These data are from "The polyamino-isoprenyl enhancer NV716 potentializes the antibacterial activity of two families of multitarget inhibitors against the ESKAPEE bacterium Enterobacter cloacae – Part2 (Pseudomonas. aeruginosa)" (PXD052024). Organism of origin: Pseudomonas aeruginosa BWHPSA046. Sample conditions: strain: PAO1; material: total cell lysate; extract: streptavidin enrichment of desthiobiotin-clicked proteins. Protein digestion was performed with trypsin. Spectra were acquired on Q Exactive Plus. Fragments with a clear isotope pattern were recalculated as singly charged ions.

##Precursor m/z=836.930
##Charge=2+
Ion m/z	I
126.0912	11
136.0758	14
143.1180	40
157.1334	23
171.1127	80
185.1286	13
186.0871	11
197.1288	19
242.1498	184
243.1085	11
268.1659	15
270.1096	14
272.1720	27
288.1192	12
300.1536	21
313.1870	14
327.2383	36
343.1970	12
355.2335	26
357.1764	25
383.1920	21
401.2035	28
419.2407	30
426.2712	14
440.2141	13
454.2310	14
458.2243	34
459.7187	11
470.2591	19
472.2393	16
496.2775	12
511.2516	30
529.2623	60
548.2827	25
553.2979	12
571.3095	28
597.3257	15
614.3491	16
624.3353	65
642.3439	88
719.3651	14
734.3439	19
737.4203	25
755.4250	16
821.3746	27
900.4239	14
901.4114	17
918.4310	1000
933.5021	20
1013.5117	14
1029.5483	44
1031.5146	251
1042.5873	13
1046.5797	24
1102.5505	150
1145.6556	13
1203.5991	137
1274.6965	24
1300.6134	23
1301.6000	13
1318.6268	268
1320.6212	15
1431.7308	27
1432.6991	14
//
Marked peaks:
  143.1180 a(2)
  157.1334 internal-LA-CO
  171.1127 b(2)
  185.1286 internal-LA
  242.1498 b(3)
  270.1096 internal-DTA-H2O
  272.1720 y(2)
  288.1192 internal-DTA
  300.1536 internal-AID
  327.2383 a(4)
  355.2335 b(4)
  401.2035 internal-AIDT
  419.2407 y(3)
  459.7187 y(8)++
  470.2591 b(5)
  548.2827 y(4)
  553.2979 b(6)-H2O
  571.3095 b(6)
  614.3491 a(7)
  624.3353 b(7)-H2O
  642.3439 b(7)
  734.3439 y(6)
  737.4203 b(8)-H2O
  755.4250 b(8)
  821.3746 y(7)
  900.4239 y(8)-H2O
  901.4114 y(8)-NH3
  918.4310 y(8)
  1013.5117 y(9)-H2O
  1031.5146 y(9)
  1102.5505 y(10)
  1203.5991 y(11)
  1300.6134 y(12)-H2O
  1301.6000 y(12)-NH3
  1318.6268 y(12)
Best match: GLAIDTALPSGEEFPR
Confidence in the match: very strong
Could also be: none in contention
Modified residues: none | Cleavages seen: 12 of 15 | Protein: Glucans biosynthesis protein G (opgG, Q9HUA5) | Organism: Pseudomonas aeruginosa | Stretches of unproven order: G1-L2, G11-E12, P15-R16